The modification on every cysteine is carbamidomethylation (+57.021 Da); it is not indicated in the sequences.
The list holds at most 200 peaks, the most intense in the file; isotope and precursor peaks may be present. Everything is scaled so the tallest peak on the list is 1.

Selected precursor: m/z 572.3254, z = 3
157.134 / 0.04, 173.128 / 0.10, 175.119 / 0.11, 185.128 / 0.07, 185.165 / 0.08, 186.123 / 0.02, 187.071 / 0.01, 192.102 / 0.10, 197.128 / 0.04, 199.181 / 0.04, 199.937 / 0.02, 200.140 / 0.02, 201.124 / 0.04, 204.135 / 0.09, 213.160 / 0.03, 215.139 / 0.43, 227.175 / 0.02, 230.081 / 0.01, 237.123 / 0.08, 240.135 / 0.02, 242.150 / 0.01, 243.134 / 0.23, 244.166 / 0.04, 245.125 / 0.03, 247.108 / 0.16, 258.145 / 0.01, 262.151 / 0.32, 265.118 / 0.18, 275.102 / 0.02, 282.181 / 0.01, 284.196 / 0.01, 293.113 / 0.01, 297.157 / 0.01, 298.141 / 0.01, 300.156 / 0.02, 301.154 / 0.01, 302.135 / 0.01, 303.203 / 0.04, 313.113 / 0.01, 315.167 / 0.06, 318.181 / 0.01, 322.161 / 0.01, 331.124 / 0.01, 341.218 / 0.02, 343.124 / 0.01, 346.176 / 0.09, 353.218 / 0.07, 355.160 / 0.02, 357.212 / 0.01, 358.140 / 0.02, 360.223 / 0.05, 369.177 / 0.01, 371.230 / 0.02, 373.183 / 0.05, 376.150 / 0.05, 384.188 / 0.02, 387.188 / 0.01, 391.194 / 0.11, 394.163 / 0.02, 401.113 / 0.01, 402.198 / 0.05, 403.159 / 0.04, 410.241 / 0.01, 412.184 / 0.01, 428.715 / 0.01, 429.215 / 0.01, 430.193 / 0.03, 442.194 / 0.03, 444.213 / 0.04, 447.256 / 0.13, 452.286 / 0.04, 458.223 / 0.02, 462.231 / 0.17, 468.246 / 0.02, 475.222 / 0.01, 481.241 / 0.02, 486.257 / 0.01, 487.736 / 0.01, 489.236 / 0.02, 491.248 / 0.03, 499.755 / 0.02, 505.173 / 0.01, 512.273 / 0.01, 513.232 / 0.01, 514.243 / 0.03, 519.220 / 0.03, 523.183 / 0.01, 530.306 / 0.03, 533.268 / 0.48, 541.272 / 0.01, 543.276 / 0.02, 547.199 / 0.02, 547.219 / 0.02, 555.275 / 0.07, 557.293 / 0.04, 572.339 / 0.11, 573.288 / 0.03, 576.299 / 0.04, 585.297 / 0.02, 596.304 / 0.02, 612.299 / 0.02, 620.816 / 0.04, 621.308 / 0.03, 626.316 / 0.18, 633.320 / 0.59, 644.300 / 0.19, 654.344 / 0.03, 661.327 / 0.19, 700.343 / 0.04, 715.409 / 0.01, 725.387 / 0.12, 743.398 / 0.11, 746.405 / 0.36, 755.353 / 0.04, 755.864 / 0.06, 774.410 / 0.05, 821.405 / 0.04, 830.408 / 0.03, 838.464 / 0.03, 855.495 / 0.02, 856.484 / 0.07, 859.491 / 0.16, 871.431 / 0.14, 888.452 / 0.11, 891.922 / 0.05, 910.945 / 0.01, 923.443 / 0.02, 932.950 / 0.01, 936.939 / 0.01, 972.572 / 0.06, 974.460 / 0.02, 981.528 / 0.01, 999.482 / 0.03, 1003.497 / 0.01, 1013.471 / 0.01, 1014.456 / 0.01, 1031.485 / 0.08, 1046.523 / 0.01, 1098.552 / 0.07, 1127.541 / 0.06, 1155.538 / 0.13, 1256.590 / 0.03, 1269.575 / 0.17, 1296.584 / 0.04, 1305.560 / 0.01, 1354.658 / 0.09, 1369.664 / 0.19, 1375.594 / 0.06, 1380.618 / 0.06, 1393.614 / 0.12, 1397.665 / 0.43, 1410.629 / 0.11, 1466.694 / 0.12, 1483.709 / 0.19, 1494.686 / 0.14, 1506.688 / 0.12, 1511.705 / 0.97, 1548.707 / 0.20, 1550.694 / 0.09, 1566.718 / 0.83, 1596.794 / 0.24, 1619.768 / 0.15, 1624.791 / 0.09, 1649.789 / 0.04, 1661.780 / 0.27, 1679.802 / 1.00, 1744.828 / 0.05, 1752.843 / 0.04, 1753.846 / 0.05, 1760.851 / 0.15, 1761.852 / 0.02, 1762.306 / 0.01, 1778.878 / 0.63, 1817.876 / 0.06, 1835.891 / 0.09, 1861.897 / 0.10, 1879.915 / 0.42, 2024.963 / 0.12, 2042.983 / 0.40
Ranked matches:
  IAVSDASVLILGESGVGK [0.99]
Formula: C75H131N19O26
Explained intensity: 14%
Backbone bonds with an ion: 14 of 17
Protein: GAF domain-containing protein (FUT82_07225, A0A0B7GTQ0)
Order taken from the database: I1-A2, S7-V8, G17-K18
Labelled peaks:
ion	m/z
y2+	204.135
y3+	303.203
y4+	360.223
y5+	447.256
y6+	576.299
y7+	633.320
y8+	746.405
y9+	859.491
y10+	972.572
b2+	185.128
b3+	284.196
b4+	371.230
b5+	486.257
b6+	557.293
b8+	743.398
b9+	856.484
y2-H2O+	186.123
b4-H2O+	353.218
b5-H2O+	468.246
b7-H2O+	626.316
b8-H2O+	725.387
b9-H2O+	838.464
a2+	157.134

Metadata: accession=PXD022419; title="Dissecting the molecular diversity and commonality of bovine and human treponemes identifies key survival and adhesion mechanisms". Experimental condition: organism: Treponema phagedenis; material: cell pellet. Enzyme: trypsin. The mass spectrometer was Q Exactive.